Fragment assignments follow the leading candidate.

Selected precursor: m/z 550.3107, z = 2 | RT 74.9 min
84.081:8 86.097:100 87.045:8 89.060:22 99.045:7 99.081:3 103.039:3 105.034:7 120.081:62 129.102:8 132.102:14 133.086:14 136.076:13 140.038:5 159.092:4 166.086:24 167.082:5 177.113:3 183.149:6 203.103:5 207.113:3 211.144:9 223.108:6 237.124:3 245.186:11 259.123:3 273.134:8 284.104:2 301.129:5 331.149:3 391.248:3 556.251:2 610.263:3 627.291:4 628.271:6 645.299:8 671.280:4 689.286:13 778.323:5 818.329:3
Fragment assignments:
  86.097 immonium L/I
  132.102 y1
  159.092 immonium W
  245.186 y2
  273.134 a2
  284.104 b2-NH3
  301.129 b2
  556.251 b5-H2O
  627.291 b6-H2O
  628.271 b6-NH3
  645.299 b6
Interpretation: NWTTAAPLLL
P(correct): 90%
Lower-ranked matches: none
Theoretical neutral mass: 1098.6073 Da; Matched intensity: 39%; Bond coverage: 4 of 9; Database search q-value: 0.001; Protein match: Phosphatidate phosphatase LPIN1 (LPIN1, Q14693); Position in protein: 515-524; Organism: Homo sapiens; Residues the ladder does not order: N1-W2, T3-A6, P7-L8

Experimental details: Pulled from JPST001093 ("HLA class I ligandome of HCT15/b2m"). Origin (species): Homo sapiens. Immunopeptidomics study profiling the HLA class I ligandome (peptides presented by HLA class I) of the colorectal cancer cell line HCT15 carrying beta-2-microglobulin (HCT15/b2m). HLA class I complexes were immunoprecipitated with the W6/32 antibody and the eluted peptides analysed by LC-MS/MS; a single run is deposited. Enzyme: none (no digestion step). Instrument: Q Exactive.